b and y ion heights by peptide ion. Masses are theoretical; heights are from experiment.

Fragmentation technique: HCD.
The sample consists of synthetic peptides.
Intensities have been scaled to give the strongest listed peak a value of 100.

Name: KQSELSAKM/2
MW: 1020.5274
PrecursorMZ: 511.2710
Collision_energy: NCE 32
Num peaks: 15
150.058 40 y1
257.161 20 b2
278.153 93 y2
344.193 7 b3
349.190 20 y3
436.222 33 y4
473.235 13 b4
549.307 20 y5
586.320 27 b5
673.352 27 b6
678.349 13 y6
744.389 100 b7
765.381 73 y7
872.484 13 b8
893.440 40 y8

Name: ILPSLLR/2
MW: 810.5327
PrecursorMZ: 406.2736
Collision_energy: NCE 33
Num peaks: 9
175.119 18 y1
227.175 9 b2
288.203 4 y2
293.190 35 y5 2+
401.287 11 y3
411.260 2 b4
488.319 45 y4
585.372 100 y5
698.456 2 y6

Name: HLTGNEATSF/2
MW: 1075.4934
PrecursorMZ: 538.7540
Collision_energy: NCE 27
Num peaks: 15
166.086 100 y1
251.150 17 b2
253.118 100 y2
326.656 17 b6 2+
352.198 5 b3
354.166 18 y3
362.175 18 b7 2+
409.219 2 b4
412.698 15 b8 2+
425.203 5 y4
523.262 17 b5
652.305 50 b6
723.342 82 b7
824.390 60 b8
911.422 26 b9

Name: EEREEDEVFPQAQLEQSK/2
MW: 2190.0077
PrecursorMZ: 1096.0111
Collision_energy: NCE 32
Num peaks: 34
147.113 7 y1
234.145 22 y2
362.203 20 y3
415.194 5 b3
491.246 24 y4
544.236 3 b4
582.246 2 b9 2+
604.330 21 y5
673.279 7 b5
694.802 3 b11 2+
730.320 4 b12 2+
732.389 12 y6
788.306 39 b6
794.350 2 b13 2+
803.426 19 y7
917.348 27 b7
931.484 3 y8
966.969 3 y16 2+
1016.417 41 b8
1022.958 2 b17 2+
1028.537 74 y9
1031.490 6 y17 2+
1163.485 100 b9
1175.605 19 y10
1260.538 4 b10
1274.674 4 y11
1388.596 12 b11
1403.717 9 y12
1459.634 12 b12
1518.743 1 y13
1587.692 12 b13
1700.776 7 b14
1829.819 9 b15
1957.877 3 b16